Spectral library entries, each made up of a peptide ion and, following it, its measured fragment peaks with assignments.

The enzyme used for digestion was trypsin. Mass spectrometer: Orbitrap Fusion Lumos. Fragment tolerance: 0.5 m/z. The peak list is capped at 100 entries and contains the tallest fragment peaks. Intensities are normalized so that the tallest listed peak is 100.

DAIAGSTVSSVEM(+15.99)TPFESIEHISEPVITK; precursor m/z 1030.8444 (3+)
248.16 : 8 <y2>, 299.08 : 7, 300.19 : 24 <b3>, 361.28 : 11 <y3>, 371.14 : 8 <b4>, 400.08 : 7, 428.25 : 9 <b5>, 557.39 : 31 <y5>, 570.43 : 6, 580.33 : 17
598.33 : 9 <b7-H2O>, 615.23 : 8, 634.21 : 12, 668.42 : 8 <y6-H2O>, 680.35 : 9, 686.38 : 8 <y6>, 697.71 : 8, 715.97 : 6, 727.32 : 8, 755.40 : 9 <y7-H2O>
771.43 : 7, 773.48 : 27 <y7>, 775.70 : 9, 781.03 : 7, 785.32 : 7, 788.59 : 7, 790.46 : 6, 794.77 : 7, 797.52 : 6, 802.56 : 7 <b9>
812.40 : 12, 814.25 : 7, 816.88 : 8, 818.05 : 12, 835.52 : 10, 840.40 : 11, 849.47 : 7, 853.63 : 10, 863.63 : 26 <y15++>, 871.11 : 11
873.40 : 13, 876.96 : 9, 886.57 : 28 <y8>, 893.35 : 9, 895.52 : 9, 904.83 : 10, 919.14 : 11, 925.42 : 12, 934.19 : 10, 941.95 : 9
951.45 : 15, 956.47 : 11, 965.94 : 7, 972.53 : 9, 977.30 : 15, 983.50 : 6, 987.61 : 15 <y17++>, 992.14 : 10, 994.25 : 7, 1000.63 : 12
1005.72 : 6 <y9-H2O>, 1008.73 : 11, 1013.65 : 18, 1024.73 : 16, 1043.21 : 11 <y18-H2O++>, 1052.33 : 24 <y18++>, 1066.21 : 7, 1069.93 : 7, 1101.65 : 15 <y19++>, 1105.29 : 7
1106.77 : 9, 1113.50 : 12, 1145.78 : 12, 1152.67 : 31 <y10>, 1157.41 : 13, 1169.74 : 20, 1178.75 : 7, 1180.23 : 14, 1188.87 : 50 <y21++>, 1199.64 : 7
1238.42 : 16 <y22++>, 1265.89 : 14 <y11>, 1289.26 : 8, 1300.67 : 7, 1317.19 : 8, 1337.78 : 6, 1352.76 : 31 <y12>, 1361.20 : 16, 1370.70 : 6, 1396.50 : 10 <y26++>
1417.53 : 7, 1460.72 : 7, 1478.78 : 10, 1481.90 : 7 <y13>, 1607.85 : 12, 1707.91 : 11 <y15-H2O>, 1725.96 : 100 <y15>, 1819.90 : 6, 1826.96 : 18 <y16>, 1974.09 : 8 <y17>
Assignment confidence: 99%

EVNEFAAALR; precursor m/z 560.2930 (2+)
157.21 : 2, 175.15 : 8 <y1>, 183.07 : 9, 185.18 : 3, 201.08 : 27 <a2>, 203.22 : 4, 211.22 : 8 <b2-H2O>, 216.16 : 2, 226.22 : 4, 229.13 : 7 <b2>
244.15 : 13, 256.22 : 2, 271.21 : 1, 288.24 : 5 <y2>, 297.18 : 2, 298.29 : 4, 316.34 : 2, 325.19 : 16 <b3-H2O>, 328.17 : 2, 330.20 : 2
342.38 : 2, 343.23 : 4 <b3>, 345.28 : 1, 346.19 : 2, 348.50 : 1, 354.36 : 1, 359.25 : 16 <y3>, 373.25 : 3, 374.27 : 2, 391.25 : 5
417.42 : 2, 426.26 : 5, 428.40 : 10, 429.59 : 3, 430.33 : 32 <y4>, 437.16 : 7, 444.10 : 2, 445.35 : 3, 446.22 : 1, 449.92 : 2
451.94 : 1, 454.31 : 15 <b4-H2O>, 455.18 : 2, 458.40 : 2, 462.17 : 1, 472.25 : 8 <b4>, 483.27 : 2, 490.03 : 1, 501.35 : 66 <y5>, 511.42 : 3
514.42 : 1, 520.52 : 2, 529.27 : 2, 533.43 : 2, 538.22 : 6, 542.41 : 6, 545.16 : 4, 546.34 : 1, 551.15 : 3, 554.07 : 3
556.31 : 6, 574.30 : 2, 583.16 : 1, 584.33 : 3, 586.54 : 3, 587.38 : 5, 598.37 : 2, 601.30 : 4 <b5-H2O>, 631.27 : 2, 648.38 : 89 <y6>
655.33 : 2, 659.33 : 4, 672.27 : 5 <b6-H2O>, 696.47 : 1, 698.68 : 2, 701.44 : 3, 702.50 : 9, 712.43 : 2, 717.46 : 2, 743.37 : 2
746.55 : 3, 759.52 : 7 <y7-H2O>, 767.42 : 1, 777.45 : 34 <y7>, 787.55 : 7, 802.49 : 6, 803.57 : 22, 813.50 : 1, 838.63 : 2, 847.55 : 10
857.61 : 1, 873.64 : 3, 874.52 : 9 <y8-NH3>, 884.50 : 3, 891.51 : 100 <y8>, 898.61 : 2, 902.48 : 4, 916.57 : 21, 946.62 : 1, 1001.57 : 8
Assignment confidence: 99%

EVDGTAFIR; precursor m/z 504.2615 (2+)
173.10 : 1, 175.14 : 6 <y1>, 183.16 : 14, 185.19 : 2, 200.53 : 1, 201.14 : 19 <a2>, 210.22 : 2, 211.16 : 8 <b2-H2O>, 215.17 : 1, 225.26 : 2
228.12 : 2, 229.12 : 5 <b2>, 230.12 : 2, 238.10 : 1, 246.18 : 2, 253.17 : 1, 254.02 : 2, 256.14 : 3, 271.26 : 1, 274.13 : 3
281.09 : 2, 282.14 : 1, 288.24 : 7 <y2>, 295.33 : 3, 298.31 : 1, 299.19 : 3, 300.12 : 2, 301.08 : 1, 304.43 : 1, 323.72 : 4
324.35 : 1, 326.18 : 8 <b3-H2O>, 327.19 : 2, 340.25 : 2, 345.13 : 1, 355.21 : 1, 357.19 : 1, 359.23 : 1, 372.45 : 4, 375.16 : 1
381.39 : 8 <y7-H2O++>, 383.11 : 3 <b4-H2O>, 385.25 : 1, 391.24 : 2, 401.31 : 4 <b4>, 403.25 : 1, 415.17 : 2, 416.07 : 3, 418.32 : 2, 419.21 : 1
421.89 : 1, 429.42 : 1, 430.68 : 1, 433.28 : 1, 435.30 : 21 <y3>, 438.30 : 3, 439.47 : 2, 441.36 : 1, 442.31 : 2, 446.22 : 1
448.24 : 4, 456.35 : 2, 459.24 : 3, 463.67 : 3, 464.37 : 3, 466.21 : 9, 468.28 : 2, 469.24 : 1, 474.24 : 2 <a5>, 477.47 : 3
484.22 : 5 <b5-H2O>, 486.44 : 11, 489.48 : 1, 495.16 : 2, 506.37 : 38 <y4>, 509.33 : 1, 519.27 : 2, 537.31 : 4, 542.54 : 1, 550.48 : 2
555.28 : 2 <b6-H2O>, 589.47 : 2, 607.38 : 15 <y5>, 646.40 : 6 <y6-H2O>, 655.51 : 2, 664.40 : 39 <y6>, 736.51 : 1, 743.50 : 2, 750.44 : 3, 761.47 : 15 <y7-H2O>
779.45 : 100 <y7>, 789.47 : 2, 794.37 : 5, 878.55 : 3 <y8>, 894.63 : 1
Assignment confidence: 99%